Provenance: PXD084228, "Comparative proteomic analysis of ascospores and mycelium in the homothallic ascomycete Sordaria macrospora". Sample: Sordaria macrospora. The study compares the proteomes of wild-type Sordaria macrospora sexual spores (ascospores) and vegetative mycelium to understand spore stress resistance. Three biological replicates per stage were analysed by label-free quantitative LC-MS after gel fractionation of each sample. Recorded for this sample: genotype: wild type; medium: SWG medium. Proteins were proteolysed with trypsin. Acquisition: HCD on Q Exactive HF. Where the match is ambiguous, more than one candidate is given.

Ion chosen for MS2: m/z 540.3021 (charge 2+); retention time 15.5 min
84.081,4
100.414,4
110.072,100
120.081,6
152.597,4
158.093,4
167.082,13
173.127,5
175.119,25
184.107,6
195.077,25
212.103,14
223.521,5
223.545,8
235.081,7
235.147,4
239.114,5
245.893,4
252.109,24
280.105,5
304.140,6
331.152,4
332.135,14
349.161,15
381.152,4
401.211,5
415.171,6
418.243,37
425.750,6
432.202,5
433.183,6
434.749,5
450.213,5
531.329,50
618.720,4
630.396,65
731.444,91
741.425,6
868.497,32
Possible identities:
1) PNHTVIGSVR 0.99
Mods: none
Chemical formula: C46H78N16O14
Backbone bonds with an ion: 6 of 9
Species: Sordaria macrospora
Observed mass: 1078.590 Da
Order not shown by the fragments: P1-N2, G7-V9
Explained peaks: 110.07: H immonium, 731.44: y(7), 630.40: y(6), 531.33: y(5), 418.24: y(4), 868.50: y(8), 175.12: y(1), 195.08: b(2)-NH3, 252.11: internal-NH, 349.16: b(3), 332.14: b(3)-NH3, 212.10: b(2), 425.75: y(8)-H2O^2, 433.18: b(4)-NH3, 184.11: a(2), 450.21: b(4), 401.21: y(4)-NH3, 434.75: y(8)^2, 239.11: internal-HT, 432.20: b(4)-H2O, 158.09: y(1)-NH3, 331.15: b(3)-H2O